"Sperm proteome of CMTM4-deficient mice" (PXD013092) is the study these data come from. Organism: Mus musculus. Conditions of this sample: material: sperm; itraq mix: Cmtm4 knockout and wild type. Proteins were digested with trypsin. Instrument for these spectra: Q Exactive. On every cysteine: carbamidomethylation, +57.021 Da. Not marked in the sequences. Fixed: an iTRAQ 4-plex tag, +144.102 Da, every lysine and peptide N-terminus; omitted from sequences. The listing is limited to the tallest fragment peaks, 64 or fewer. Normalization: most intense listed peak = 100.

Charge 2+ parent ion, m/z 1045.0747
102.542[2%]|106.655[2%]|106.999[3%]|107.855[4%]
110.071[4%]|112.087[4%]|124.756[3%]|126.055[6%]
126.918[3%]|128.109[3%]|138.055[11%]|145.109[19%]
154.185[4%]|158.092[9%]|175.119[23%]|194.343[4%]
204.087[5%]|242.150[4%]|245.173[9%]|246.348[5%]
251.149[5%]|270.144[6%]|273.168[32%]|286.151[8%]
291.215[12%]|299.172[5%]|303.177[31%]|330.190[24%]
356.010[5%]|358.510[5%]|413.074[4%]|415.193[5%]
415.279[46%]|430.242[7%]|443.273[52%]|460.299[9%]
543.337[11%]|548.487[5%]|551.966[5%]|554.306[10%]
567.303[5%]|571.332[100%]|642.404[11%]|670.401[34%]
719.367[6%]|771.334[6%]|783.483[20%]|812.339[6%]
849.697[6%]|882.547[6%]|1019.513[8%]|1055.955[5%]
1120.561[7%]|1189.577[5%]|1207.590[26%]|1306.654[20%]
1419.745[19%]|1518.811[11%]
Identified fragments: {"imm R-NH3": 112.09, "intact tag": 145.11, "y1-NH3": 158.09, "y1": 175.12, "internal IQ": 242.15, "a1": 245.17, "b1": 273.17, "y3-NH3": 286.15, "internal GIQ": 299.17, "y3": 303.18, "b2": 330.19, "y4-NH3": 415.19, "a3": 415.28, "b3": 443.27, "a4": 543.34, "b4-NH3": 554.31, "b4": 571.33, "a5": 642.40, "b5": 670.40, "y7": 719.37, "b6": 783.48, "b7": 882.55, "y10": 1019.51, "y11": 1120.56, "y12-H2O": 1189.58, "y12": 1207.59, "y13": 1306.65, "y14": 1419.75, "y15": 1518.81}
Peptide call: QGIQVLVSTSNVSSLEGAR
ID confidence: high
Matched intensity: 79%; Cleavages seen: 12 of 18; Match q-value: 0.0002; From protein: Fatty acid synthase (Fasn, P19096); Taxon: Mus musculus